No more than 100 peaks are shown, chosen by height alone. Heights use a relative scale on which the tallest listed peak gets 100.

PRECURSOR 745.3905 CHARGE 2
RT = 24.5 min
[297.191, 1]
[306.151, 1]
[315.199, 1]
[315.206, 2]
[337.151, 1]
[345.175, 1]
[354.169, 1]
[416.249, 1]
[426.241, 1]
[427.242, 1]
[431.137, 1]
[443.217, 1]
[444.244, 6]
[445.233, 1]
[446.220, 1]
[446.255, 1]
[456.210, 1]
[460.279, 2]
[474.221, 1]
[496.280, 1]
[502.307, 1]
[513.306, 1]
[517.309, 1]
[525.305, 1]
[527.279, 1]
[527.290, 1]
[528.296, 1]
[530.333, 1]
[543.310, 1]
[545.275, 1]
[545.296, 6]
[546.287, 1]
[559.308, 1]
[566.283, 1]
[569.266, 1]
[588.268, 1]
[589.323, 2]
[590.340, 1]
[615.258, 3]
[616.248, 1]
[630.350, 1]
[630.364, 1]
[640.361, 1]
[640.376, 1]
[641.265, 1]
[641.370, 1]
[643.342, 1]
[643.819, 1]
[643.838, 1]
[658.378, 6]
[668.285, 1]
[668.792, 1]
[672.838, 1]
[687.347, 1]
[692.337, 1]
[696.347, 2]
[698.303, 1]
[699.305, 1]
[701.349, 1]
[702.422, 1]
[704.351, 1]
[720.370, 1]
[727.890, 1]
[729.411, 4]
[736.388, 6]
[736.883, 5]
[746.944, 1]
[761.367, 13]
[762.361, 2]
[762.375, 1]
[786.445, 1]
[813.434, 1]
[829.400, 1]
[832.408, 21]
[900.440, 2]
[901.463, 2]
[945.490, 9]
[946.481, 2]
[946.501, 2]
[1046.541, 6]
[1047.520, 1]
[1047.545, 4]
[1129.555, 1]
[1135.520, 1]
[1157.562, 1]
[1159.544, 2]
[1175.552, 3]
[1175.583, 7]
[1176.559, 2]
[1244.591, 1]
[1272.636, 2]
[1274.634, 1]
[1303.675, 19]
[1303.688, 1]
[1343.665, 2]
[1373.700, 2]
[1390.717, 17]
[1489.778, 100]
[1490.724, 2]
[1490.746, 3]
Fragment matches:
297.191,b3-H2O
315.206,b3
345.175,internal SKE
416.249,a4
426.241,b4-H2O
443.217,internal EELA
444.244,b4
460.279,y4
527.279,b5-H2O
545.296,b5
589.323,y5
640.376,b6-H2O
643.342,y12-H2O(2+)
643.838,y12-NH3(2+)
658.378,b6
687.347,y13-NH3(2+)
704.351,y6
729.411,b7
736.388,p-H2O(2+)
736.883,p-H2O(2+) M+1
761.367,y7
762.375,y7 M+1
786.445,b8
832.408,y8
901.463,b9
945.490,y9
946.501,y9 M+1
1046.541,y10
1047.545,y10 M+1
1157.562,y11-H2O
1159.544,b11
1175.583,y11
1272.636,b12
1303.675,y12
1343.665,b13
1373.700,y13-NH3
1390.717,y13
1489.778,p
Top candidate: VSKETLAGDEELAK
Certainty: 99%
Molecular formula: C63H108N16O25
Calculated monoisotopic mass: 1488.7672 Da
Mass error: -0.5 ppm
Intensity explained: 80%
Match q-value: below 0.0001
Source protein: Trigger factor (D1631_06480, A0A3M7LB21)
Position in protein: 211-224
Species: Chryseobacterium nematophagum
Residues the ladder does not order: none

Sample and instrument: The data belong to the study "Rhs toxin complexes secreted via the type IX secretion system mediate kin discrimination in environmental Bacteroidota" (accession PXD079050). This one is from Chryseobacterium nematophagum. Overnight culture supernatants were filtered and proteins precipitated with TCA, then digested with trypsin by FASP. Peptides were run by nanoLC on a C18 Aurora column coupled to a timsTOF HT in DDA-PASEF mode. Conditions of this sample: material: culture supernatant (secreted proteins); genotype: wild type; time: overnight culture; extract: TCA precipitation. Enzyme used for proteolysis: trypsin. Mass spectrometer: timsTOF HT.